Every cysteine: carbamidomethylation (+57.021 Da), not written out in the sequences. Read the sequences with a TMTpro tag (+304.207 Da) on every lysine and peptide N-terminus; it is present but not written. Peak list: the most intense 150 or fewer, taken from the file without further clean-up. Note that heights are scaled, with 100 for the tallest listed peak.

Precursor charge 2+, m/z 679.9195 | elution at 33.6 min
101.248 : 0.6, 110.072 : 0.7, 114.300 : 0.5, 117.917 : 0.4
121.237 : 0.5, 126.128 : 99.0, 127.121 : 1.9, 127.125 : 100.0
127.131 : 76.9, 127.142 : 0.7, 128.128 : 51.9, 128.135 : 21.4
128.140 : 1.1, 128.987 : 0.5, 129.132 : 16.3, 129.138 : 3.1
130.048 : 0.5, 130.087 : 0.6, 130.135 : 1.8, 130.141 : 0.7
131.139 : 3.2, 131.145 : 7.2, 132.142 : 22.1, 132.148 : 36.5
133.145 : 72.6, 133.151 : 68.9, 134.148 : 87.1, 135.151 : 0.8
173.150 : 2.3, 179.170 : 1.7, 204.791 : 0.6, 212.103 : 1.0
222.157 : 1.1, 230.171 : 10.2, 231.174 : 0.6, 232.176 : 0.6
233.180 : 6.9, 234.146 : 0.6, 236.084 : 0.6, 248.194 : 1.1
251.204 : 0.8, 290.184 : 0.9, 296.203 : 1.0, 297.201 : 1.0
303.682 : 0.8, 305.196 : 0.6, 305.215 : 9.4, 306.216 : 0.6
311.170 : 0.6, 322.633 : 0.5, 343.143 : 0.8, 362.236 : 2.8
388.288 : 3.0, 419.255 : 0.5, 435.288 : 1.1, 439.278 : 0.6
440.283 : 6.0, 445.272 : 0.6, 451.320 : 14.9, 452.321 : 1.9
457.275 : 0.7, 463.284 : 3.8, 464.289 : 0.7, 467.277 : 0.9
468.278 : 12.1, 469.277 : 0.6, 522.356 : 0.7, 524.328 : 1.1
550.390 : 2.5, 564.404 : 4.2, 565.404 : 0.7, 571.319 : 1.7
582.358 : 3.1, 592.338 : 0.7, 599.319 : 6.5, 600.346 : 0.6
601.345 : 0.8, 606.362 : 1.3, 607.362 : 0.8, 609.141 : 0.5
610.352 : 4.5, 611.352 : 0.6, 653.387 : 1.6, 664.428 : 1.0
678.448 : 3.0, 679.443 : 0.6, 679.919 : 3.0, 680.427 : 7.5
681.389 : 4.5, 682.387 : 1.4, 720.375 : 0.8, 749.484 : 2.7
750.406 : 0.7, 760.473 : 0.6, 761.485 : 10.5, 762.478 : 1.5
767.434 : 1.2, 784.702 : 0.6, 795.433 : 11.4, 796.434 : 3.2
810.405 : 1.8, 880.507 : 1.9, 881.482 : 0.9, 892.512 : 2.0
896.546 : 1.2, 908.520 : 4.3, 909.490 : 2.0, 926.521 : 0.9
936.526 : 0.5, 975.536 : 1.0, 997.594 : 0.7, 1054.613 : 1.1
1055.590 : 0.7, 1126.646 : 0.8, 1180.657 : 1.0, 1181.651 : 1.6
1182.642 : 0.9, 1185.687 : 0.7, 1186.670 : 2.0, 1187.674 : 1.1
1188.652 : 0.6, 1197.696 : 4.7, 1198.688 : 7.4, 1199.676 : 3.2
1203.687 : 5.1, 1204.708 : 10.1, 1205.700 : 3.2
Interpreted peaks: 127.125 = reporter, 126.128 = reporter, 134.148 = reporter, 127.131 = reporter, 133.145 = reporter, 133.151 = reporter, 128.128 = reporter, 132.148 = reporter, 132.142 = reporter, 128.135 = reporter, 129.132 = reporter, 451.320 = y1, 795.433 = b5, 305.215 = cleaved tag, 131.145 = reporter, 610.352 = b3, 908.520 = b6, 564.404 = y2, 463.284 = b2, 131.139 = reporter, 796.434 = b5 M+1, 582.358 = a3, 129.138 = reporter, 679.919 = precursor++, 362.236 = b1, 749.484 = y4, 127.121 = reporter, 452.321 = y1 M+1, 130.135 = reporter, 896.546 = y5, 767.434 = a5, 435.288 = a2, 128.140 = reporter, 135.151 = reporter, 592.338 = b3-H2O, 464.289 = b2 M+1, 130.141 = reporter, 565.404 = y2 M+1, 997.594 = y6, 306.216 = cleaved tag M+1, 445.272 = b2-H2O, 611.352 = b3 M+1
Best match: GTFANIK
Probability: 90%
Close rivals: none
Modified residues: only the fixed ones
Formula: C50[13C]14H105N11[15N]4O16
Calculated mass: 1357.8215 Da
Precursor mass error: +2.2 ppm
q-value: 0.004
Protein: Iron-responsive element-binding protein 2 (IREB2, P48200)
Protein positions: 797-803

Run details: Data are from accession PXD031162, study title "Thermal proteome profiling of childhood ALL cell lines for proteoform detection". Sample origin: Homo sapiens. Experimental condition: material: cells; health: childhood B cell precursor acute lymphoblastic leukemia; extract: soluble protein after heat treatment; fraction: 56. The protease used was trypsin. Tandem mass spectra were obtained on Q Exactive HF by means of HCD fragmentation.